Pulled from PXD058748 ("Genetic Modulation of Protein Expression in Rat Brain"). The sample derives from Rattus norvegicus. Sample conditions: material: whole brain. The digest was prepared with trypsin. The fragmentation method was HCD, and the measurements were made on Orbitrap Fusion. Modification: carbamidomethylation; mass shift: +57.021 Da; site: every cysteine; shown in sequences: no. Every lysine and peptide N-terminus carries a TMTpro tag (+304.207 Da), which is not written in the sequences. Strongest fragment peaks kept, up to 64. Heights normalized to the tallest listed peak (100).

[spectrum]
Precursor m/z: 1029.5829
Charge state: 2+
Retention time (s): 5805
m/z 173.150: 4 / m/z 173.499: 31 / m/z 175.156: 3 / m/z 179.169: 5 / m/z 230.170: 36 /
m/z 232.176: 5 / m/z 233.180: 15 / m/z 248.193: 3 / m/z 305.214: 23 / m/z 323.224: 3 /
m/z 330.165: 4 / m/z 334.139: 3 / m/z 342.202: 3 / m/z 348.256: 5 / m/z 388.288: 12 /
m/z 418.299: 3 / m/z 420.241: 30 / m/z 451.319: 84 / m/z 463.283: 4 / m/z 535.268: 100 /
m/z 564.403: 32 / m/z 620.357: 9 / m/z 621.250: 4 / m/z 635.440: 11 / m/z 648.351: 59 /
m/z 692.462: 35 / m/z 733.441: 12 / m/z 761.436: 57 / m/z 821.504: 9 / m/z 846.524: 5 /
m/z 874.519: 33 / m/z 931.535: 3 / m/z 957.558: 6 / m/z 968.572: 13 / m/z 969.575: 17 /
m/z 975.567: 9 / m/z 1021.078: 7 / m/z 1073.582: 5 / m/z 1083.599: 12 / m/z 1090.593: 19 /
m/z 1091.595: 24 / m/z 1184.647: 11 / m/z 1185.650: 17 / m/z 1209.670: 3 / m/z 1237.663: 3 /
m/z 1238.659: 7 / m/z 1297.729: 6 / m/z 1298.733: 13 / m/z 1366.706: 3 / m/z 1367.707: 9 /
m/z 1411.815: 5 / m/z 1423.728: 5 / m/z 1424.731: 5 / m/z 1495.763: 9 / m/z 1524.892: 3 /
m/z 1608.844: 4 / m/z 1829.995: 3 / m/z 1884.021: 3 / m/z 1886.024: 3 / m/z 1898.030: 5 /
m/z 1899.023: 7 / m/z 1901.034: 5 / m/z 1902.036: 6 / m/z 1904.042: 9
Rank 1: DDLLLTDFEGALK
Estimated probability: 0.99
Molecular formula: C81[13C]14H154N16[15N]4O29
Calculated monoisotopic mass: 2057.1542 Da
Precursor error: -1.4 ppm
Bond coverage: 12 of 12
Measured neutral mass: 2057.151 Da
Residues the ladder does not order: none
Peaks accounted for:
451.32	y(1)
564.40	y(2)
635.44	y(3)
692.46	y(4)
821.50	y(5)
968.57	y(6)
1083.60	y(7)
1184.65	y(8)
1297.73	y(9)
420.24	b(1)
535.27	b(2)
648.35	b(3)
761.44	b(4)
874.52	b(5)
975.57	b(6)
1090.59	b(7)
1237.66	b(8)
1366.71	b(9)
1423.73	b(10)
957.56	b(6)-H2O
620.36	a(3)
733.44	a(4)
846.52	a(5)
1209.67	a(8)
1021.08	prec-NH3++
330.17	internal-LTD
334.14	internal-FEG
342.20	internal-DLL
305.21	cleaved tag
1091.60	b(7) M+1
1424.73	b(10) M+1